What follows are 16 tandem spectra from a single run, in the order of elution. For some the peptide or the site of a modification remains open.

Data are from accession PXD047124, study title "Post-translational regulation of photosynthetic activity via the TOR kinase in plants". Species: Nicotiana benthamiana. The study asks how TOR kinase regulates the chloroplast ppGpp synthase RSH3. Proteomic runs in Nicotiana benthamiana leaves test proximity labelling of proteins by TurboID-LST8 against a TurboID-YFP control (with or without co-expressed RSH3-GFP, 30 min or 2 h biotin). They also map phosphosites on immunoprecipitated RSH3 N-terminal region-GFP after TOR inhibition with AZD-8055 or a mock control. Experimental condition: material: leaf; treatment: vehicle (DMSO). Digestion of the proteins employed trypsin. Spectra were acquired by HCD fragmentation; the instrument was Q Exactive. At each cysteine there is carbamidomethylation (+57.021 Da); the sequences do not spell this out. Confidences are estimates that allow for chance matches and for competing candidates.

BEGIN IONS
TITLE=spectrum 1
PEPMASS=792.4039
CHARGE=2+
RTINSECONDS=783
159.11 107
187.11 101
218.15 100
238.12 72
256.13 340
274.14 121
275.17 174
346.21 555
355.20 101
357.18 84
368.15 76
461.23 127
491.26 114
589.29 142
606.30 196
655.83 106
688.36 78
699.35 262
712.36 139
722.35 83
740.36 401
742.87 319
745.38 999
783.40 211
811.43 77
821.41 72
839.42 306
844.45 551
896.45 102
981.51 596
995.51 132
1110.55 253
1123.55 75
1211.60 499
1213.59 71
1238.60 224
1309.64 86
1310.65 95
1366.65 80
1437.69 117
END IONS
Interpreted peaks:
- a2, 159.11
- b2, 187.11
- y2, 218.15
- b3-18, 256.13
- b3, 274.14
- y3, 275.17
- y4, 346.21
- b4-18, 355.20
- int. TEH, 368.15
- y5, 461.23
- y10^2+, 491.26
- y6, 589.29
- y12^2+, 606.30
- y13^2+, 655.83
- y7, 688.36
- y14^2+, 699.35
- a7, 712.36
- b7-18, 722.35
- b7, 740.36
- y15^2+, 742.87
- y8, 745.38
- parent-18^2+, 783.40
- a8, 811.43
- b8-18, 821.41
- b8, 839.42
- y9, 844.45
- b9, 896.45
- y10, 981.51
- b10, 995.51
- y11, 1110.55
- y12, 1211.60
- b12, 1238.60
- b13, 1309.64
- b13 iso1, 1310.65
- b14, 1366.65
- b15, 1437.69
First choice: VSSVTEHVGVQDAGAK (confident, 99%)
Bond coverage: 15 of 15

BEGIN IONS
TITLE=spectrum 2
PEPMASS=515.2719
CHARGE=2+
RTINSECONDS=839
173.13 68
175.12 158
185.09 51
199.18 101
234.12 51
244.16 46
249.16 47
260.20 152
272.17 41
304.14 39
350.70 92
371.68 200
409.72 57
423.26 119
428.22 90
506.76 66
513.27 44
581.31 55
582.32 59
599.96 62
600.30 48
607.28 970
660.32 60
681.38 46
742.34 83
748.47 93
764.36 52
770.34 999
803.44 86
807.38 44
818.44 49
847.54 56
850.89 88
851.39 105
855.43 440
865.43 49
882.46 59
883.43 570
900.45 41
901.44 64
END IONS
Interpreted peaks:
- y2, 260.20
- b5^2+, 304.14
- y3, 423.26
- parent-17^2+, 506.76
- b5, 607.28
- a6, 742.34
- b6, 770.34
- a7, 855.43
- b7-18, 865.43
- y7, 882.46
- b7, 883.43
First choice: FSRTDYLK (confident, 98%)
Bond coverage: 4 of 7

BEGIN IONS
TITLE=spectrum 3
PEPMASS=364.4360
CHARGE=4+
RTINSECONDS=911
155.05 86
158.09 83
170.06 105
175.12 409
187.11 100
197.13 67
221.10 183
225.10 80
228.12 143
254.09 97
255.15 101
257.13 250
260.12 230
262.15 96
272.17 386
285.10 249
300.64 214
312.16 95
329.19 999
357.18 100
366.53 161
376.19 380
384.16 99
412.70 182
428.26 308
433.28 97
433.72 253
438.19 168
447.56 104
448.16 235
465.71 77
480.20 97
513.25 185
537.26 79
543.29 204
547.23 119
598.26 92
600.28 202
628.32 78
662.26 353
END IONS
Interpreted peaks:
- b2-17, 155.05
- y1-17, 158.09
- y1, 175.12
- y4^2+, 257.13
- y2, 262.15
- y5^2+, 300.64
- y6^2+, 357.18
- y9^3+, 366.53
- y3, 376.19
- y7-18^2+, 412.70
- y11^3+, 447.56
- y4, 513.25
- y5, 600.28
First choice: NGWRVELSHNSR (confident, 99%)
Bond coverage: 8 of 11

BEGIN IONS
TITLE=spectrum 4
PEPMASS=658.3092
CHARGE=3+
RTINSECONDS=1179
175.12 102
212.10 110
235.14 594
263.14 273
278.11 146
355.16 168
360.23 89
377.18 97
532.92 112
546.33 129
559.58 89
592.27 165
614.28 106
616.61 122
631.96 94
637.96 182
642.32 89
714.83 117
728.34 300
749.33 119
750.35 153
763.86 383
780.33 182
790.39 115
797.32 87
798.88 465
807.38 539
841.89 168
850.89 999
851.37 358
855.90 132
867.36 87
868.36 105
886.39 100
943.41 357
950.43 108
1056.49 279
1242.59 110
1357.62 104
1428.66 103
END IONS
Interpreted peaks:
- a2, 235.14
- b2, 263.14
- int. PAAD, 355.16
- b3, 377.18
- y15^3+, 532.92
- y13^2+, 714.83
- y6, 749.33
- y14^2+, 750.35
- y15^2+, 798.88
- y16^2+, 855.90
- y7, 886.39
- y8, 943.41
- y9, 1056.49
- y11, 1242.59
- y12, 1357.62
- y13, 1428.66
First choice: VYNPAADSVIGHTENEEK (fairly confident, 90%)
Bond coverage: 10 of 17

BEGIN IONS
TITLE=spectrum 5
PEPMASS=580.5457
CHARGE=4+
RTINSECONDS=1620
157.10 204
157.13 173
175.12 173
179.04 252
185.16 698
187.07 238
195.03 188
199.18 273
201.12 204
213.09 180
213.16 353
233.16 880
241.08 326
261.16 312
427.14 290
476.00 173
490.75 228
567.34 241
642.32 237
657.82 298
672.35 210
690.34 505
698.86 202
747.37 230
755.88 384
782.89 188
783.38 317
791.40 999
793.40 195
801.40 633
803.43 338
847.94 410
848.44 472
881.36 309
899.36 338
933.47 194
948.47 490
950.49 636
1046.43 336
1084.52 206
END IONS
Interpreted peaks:
- a2, 213.09
- b2, 241.08
- b4, 427.14
- y11^2+, 642.32
- y12-17^2+, 690.34
- y12^2+, 698.86
- y13-17^2+, 747.37
- y13^2+, 755.88
- y14-17^2+, 782.89
- y14^2+, 791.40
- y15^2+, 847.94
- y15^2+ iso1, 848.44
First choice: [Gln->pyro-Glu]-QEEGVVIANLDADKHRDLGEK (fairly confident, 90%)
Bond coverage: 7 of 20

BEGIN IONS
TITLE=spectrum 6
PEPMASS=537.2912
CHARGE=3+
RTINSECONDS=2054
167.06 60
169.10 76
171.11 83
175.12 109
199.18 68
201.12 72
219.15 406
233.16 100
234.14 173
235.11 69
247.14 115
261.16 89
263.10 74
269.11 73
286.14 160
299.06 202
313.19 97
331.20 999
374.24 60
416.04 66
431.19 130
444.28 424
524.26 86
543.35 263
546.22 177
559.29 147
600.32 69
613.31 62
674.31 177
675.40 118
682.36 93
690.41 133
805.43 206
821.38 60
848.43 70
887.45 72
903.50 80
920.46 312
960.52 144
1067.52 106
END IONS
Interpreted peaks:
- int. PA, 169.10
- a2, 219.15
- y2, 234.14
- int. FD-28, 235.11
- b2, 247.14
- int. FD, 263.10
- y3-18, 313.19
- y3, 331.20
- int. PAFD, 431.19
- y4, 444.28
- y5, 543.35
- int. PAFDD, 546.22
- y12^2+, 682.36
- y6, 690.41
- b7, 805.43
- b8, 920.46
- b9, 1067.52
First choice: FVKPAFDDFVLPSK (confident, 99%)
Bond coverage: 7 of 13

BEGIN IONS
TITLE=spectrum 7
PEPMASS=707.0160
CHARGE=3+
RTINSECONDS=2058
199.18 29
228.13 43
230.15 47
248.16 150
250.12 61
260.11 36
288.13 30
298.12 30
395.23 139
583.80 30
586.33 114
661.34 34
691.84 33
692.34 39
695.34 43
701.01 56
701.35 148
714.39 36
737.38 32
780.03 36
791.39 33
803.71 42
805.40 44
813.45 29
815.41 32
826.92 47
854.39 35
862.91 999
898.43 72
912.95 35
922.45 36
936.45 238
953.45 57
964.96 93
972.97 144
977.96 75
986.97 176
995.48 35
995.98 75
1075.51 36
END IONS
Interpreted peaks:
- int. GGL, 228.13
- y2-18, 230.15
- y2, 248.16
- a2, 250.12
- b2-18, 260.11
- y3, 395.23
- y10^2+, 583.80
- b6, 661.34
- b11^2+, 691.84
- b11^2+ iso1, 692.34
- parent-18^3+, 701.01
- parent-17^3+, 701.35
- y7, 737.38
- b14^2+, 805.40
- b15-17^2+, 854.39
- b15^2+, 862.91
- y16-17^2+, 912.95
- b16^2+, 936.45
- b8, 953.45
- b17-18^2+, 977.96
- b17^2+, 986.97
First choice: NYGRAVYECLRGGLDFTK (fairly confident, 90%)
Bond coverage: 7 of 17

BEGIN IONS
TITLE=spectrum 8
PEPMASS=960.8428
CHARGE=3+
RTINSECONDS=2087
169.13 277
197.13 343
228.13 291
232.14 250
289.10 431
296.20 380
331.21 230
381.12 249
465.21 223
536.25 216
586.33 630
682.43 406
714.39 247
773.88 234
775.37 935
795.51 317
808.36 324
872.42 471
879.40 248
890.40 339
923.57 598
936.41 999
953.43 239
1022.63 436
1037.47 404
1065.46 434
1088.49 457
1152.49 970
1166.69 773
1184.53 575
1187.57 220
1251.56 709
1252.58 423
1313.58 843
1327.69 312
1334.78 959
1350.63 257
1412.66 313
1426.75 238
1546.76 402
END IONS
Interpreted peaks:
- int. PV-28, 169.13
- int. PV, 197.13
- int. QV, 228.13
- y2, 232.14
- int. PVV, 296.20
- y3, 331.21
- b6, 682.43
- y15^2+, 773.88
- b7, 795.51
- y7, 808.36
- y9-64, 872.42
- y8, 879.40
- b8, 923.57
- y9, 936.41
- b9, 1022.63
- y10, 1065.46
- y11-64, 1088.49
- y11, 1152.49
- b11, 1166.69
- y12-64, 1187.57
- y12, 1251.56
- y26^2+, 1327.69
- b13, 1334.78
- y13, 1350.63
- y15, 1546.76
First choice: IIRDAILQVGSPAPVVVSEGANTM[Oxidation]DVGR (confident, 99%)
Bond coverage: 16 of 27

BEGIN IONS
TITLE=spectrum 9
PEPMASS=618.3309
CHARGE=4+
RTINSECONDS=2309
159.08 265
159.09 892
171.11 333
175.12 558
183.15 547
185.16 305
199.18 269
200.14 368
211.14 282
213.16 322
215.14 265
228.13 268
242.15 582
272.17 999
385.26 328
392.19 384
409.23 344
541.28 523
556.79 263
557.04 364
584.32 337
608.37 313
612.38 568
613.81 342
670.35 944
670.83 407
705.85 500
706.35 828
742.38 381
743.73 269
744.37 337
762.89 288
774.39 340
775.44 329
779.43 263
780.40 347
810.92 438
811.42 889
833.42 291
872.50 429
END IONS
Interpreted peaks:
- Imm-W, 159.09
- y1, 175.12
- b2, 242.15
- y2, 272.17
- y3, 385.26
- y5, 612.38
- y18^3+, 743.73
- y7, 872.50
First choice: IQITDAEKERWEVPYNLLPR (fairly confident, 90%)
Bond coverage: 6 of 19

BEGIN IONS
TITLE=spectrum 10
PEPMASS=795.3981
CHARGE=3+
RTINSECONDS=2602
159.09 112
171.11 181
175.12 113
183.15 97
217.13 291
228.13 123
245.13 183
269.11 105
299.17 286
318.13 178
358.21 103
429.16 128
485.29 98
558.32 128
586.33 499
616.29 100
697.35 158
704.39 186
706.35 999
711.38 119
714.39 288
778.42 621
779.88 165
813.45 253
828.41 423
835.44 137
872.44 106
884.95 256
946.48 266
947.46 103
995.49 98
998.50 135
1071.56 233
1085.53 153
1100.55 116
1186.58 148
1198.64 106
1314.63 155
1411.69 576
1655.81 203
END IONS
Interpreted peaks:
- Imm-W, 159.09
- b2, 171.11
- int. PF-28, 217.13
- int. PF, 245.13
- b3, 299.17
- int. WM, 318.13
- int. LPF, 358.21
- b5, 616.29
- y7, 704.39
- y14^2+, 706.35
- y15^2+, 779.88
- y16^2+, 828.41
- y8, 835.44
- y17^2+, 884.95
- y9, 998.50
- y10, 1085.53
- y11, 1186.58
- y13, 1314.63
- y14, 1411.69
- y16, 1655.81
First choice: VAQWMLPFPGATSYMGSIGKDK (confident, 99%)
Bond coverage: 12 of 21

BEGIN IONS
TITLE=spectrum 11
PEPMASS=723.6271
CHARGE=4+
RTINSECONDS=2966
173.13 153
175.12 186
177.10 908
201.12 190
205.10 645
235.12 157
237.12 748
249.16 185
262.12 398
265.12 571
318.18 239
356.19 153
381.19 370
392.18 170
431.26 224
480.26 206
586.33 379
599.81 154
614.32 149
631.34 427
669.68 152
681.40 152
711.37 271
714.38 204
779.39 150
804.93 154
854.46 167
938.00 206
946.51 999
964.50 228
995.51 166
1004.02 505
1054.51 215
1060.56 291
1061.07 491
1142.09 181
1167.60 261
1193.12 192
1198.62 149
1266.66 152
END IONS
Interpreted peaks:
- int. VT-28, 173.13
- a2, 177.10
- int. VT, 201.12
- b2, 205.10
- int. TY-28, 237.12
- b3, 262.12
- int. TY, 265.12
- y3, 318.18
- int. YLD, 392.18
- y4, 431.26
- y17^3+, 631.34
- y18^3+, 669.68
- y6, 681.40
- y14^2+, 804.93
- y15^2+, 854.46
- y17-17^2+, 938.00
- y17^2+, 946.51
- y18-17^2+, 995.51
- y18^2+, 1004.02
- y9, 1054.51
- y19^2+, 1060.56
- y19^2+ iso1, 1061.07
- y20^2+, 1142.09
- y10, 1167.60
- y11, 1266.66
First choice: GFGFVTYLDPSVVDKVIEEDHIINGK (confident, 99%)
Bond coverage: 14 of 25

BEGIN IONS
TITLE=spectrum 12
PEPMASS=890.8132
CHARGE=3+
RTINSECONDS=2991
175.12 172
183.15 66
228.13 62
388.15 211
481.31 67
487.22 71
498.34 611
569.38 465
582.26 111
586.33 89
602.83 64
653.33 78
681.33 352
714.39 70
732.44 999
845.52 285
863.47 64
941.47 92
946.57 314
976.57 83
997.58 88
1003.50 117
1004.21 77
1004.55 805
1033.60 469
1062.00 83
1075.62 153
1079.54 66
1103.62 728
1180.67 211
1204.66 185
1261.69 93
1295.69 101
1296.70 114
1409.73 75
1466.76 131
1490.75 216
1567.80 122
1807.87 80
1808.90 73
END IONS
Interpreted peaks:
- y1, 175.12
- int. TGND, 388.15
- y4-17, 481.31
- y4, 498.34
- y5, 569.38
- b5, 582.26
- b11^2+, 602.83
- a6, 653.33
- b6, 681.33
- y6, 732.44
- y7, 845.52
- y8, 946.57
- b9, 1004.55
- y9, 1033.60
- a10, 1075.62
- b10, 1103.62
- y10, 1180.67
- b11, 1204.66
- b12, 1261.69
- y11, 1295.69
- y11 iso1, 1296.70
- y12, 1409.73
- y13, 1466.76
- b14, 1490.75
- y14, 1567.80
First choice: [Gln->pyro-Glu]-QENARVPIIVTGNDFSTLYAPLIR (confident, 99%)
Bond coverage: 15 of 23

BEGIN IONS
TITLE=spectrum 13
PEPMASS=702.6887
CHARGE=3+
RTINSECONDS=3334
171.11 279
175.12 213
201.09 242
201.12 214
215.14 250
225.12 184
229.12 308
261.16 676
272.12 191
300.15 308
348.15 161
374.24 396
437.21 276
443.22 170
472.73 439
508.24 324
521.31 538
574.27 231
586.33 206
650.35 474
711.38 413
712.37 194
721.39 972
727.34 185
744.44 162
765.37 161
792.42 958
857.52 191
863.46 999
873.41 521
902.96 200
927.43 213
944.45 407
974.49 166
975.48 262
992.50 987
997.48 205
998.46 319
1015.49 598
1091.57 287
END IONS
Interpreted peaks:
- int. GL, 171.11
- int. EA, 201.09
- b2, 201.12
- int. VE, 229.12
- y2, 261.16
- int. EAA, 272.12
- int. GLE, 300.15
- int. AEF, 348.15
- y3, 374.24
- b4, 443.22
- y4, 521.31
- b5, 574.27
- y5, 650.35
- y6, 721.39
- b7-17, 727.34
- y7, 792.42
- y8, 863.46
- b8, 873.41
- b9-17, 927.43
- b9, 944.45
- y9-18, 974.49
- y9-17, 975.48
- y9, 992.50
- b10-18, 997.48
- b10-17, 998.46
- b10, 1015.49
- y10, 1091.57
First choice: LSNQMGLEAAVEAAAEFLNK (confident, 99%)
Bond coverage: 14 of 19

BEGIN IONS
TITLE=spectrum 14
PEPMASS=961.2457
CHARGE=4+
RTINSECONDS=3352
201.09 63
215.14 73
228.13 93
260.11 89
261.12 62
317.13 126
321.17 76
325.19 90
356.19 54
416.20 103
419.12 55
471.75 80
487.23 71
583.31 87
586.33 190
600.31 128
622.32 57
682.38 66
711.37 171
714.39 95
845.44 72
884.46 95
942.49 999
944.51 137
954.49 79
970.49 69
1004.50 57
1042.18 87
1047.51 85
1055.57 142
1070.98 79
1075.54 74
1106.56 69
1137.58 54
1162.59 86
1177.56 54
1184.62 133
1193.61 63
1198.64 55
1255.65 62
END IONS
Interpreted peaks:
- int. EA, 201.09
- int. IT, 215.14
- int. NI, 228.13
- int. VC, 260.11
- int. PY, 261.12
- b3, 317.13
- y3, 321.17
- int. IAGN, 356.19
- b4, 416.20
- int. CEE, 419.12
- y8^2+, 471.75
- y5, 583.31
- b6, 600.31
- int. PYVYV, 622.32
- y6, 682.38
- y7, 845.44
- b9, 884.46
- y8, 942.49
- y9, 1055.57
- y10, 1184.62
- y11, 1255.65
First choice: GVCVIAGNISPIDVITHVPILCEEAEIPYVYVSSK (fairly confident, 90%)
Bond coverage: 12 of 34

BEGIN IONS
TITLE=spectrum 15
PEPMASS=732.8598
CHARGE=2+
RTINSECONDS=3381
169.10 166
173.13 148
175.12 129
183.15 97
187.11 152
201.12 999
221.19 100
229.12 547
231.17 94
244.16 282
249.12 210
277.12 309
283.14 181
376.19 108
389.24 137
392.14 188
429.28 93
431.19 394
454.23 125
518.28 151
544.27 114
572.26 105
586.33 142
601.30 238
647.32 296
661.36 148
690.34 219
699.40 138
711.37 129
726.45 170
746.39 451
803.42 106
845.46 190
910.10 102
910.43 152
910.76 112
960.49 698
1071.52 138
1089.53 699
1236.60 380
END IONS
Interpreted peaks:
- a2, 201.12
- b2, 229.12
- int. FE-28, 249.12
- int. FE, 277.12
- b3, 376.19
- y3, 389.24
- int. FED, 392.14
- y4, 518.28
- y5, 647.32
- y6, 746.39
- y7, 845.46
- y8, 960.49
- y9-18, 1071.52
- y9, 1089.53
- y10, 1236.60
First choice: DLFEDVVEELEK (confident, 99%)
Bond coverage: 8 of 11

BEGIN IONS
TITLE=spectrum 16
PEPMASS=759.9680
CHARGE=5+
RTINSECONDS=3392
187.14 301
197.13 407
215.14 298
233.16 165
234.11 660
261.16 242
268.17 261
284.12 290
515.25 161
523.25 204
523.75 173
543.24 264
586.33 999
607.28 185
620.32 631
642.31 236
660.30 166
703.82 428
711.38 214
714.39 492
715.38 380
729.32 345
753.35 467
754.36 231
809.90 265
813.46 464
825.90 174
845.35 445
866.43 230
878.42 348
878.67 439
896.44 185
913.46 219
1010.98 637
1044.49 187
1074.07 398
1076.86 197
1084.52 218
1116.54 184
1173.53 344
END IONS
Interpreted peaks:
- a2, 187.14
- b2-18, 197.13
- b2, 215.14
- b3-18, 268.17
- int. APD, 284.12
- y11^2+, 660.30
- y12^2+, 703.82
- y6, 729.32
- y13^2+, 753.35
- y14^2+, 809.90
- y15^2+, 866.43
First choice: ITAPDAPYDDEKMKDVFQLIVSSFENLHDQSSR (tentative, 60%); or something else (tentative, 40%)